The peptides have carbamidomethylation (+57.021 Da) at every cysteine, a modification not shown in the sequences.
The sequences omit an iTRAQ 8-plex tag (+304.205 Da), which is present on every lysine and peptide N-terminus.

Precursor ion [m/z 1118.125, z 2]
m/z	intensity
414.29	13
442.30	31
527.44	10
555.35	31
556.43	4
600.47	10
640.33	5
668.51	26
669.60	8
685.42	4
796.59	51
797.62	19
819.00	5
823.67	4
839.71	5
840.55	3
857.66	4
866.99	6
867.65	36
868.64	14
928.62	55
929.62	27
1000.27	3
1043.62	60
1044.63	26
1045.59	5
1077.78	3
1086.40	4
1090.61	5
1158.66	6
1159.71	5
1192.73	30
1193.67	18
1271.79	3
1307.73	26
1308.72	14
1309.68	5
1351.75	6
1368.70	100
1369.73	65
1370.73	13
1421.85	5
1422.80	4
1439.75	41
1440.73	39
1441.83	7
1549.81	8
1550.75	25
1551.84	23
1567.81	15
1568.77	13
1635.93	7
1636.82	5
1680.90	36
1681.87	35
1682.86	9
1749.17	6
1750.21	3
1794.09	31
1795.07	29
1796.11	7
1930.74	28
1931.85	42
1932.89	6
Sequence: HLLQAPLDDAQEILQAR
Chance of being right: 0.99
PTMs: only the fixed ones
Chemical formula: C91[13C]7H163N28[15N]O30
Theoretical neutral mass: 2234.2326 Da
Share of listed intensity explained: 86%
Backbone bonds with an ion: 12 of 16
Marked peaks:
414.29  a1
442.30  b1
527.44  a2
555.35  b2
556.43  b2 13C
600.47  y5
640.33  a3
668.51  b3
669.60  b3 13C
796.59  b4
797.62  b4 13C
839.71  a5
857.66  y7
867.65  b5
868.64  b5 13C
928.62  y8
929.62  y8 13C
1043.62  y9
1044.63  y9 13C
1077.78  b7
1158.66  y10
1159.71  y10 13C
1192.73  b8
1193.67  b8 13C
1271.79  y11
1307.73  b9
1308.72  b9 13C
1351.75  y12-NH3
1368.70  y12
1369.73  y12 13C
1421.85  y13-H2O
1439.75  y13
1440.73  y13 13C
1549.81  y14-H2O
1550.75  y14-NH3
1551.84  y14-NH3 13C
1567.81  y14
1568.77  y14 13C
1635.93  b12
1636.82  b12 13C
1680.90  y15
1681.87  y15 13C
1749.17  b13
1750.21  b13 13C
1794.09  y16
1795.07  y16 13C

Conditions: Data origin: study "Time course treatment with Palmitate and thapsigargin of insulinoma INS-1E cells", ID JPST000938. The biological source of the sample is Rattus rattus. Conditions of this sample: material: INS-1E insulinoma cells; strain: INS-1E. Proteins were proteolysed with trypsin. The mass spectrometer used was LTQ Orbitrap Velos, with CID as the fragmentation method. MS2 resolution: low (0.5 m/z tolerance).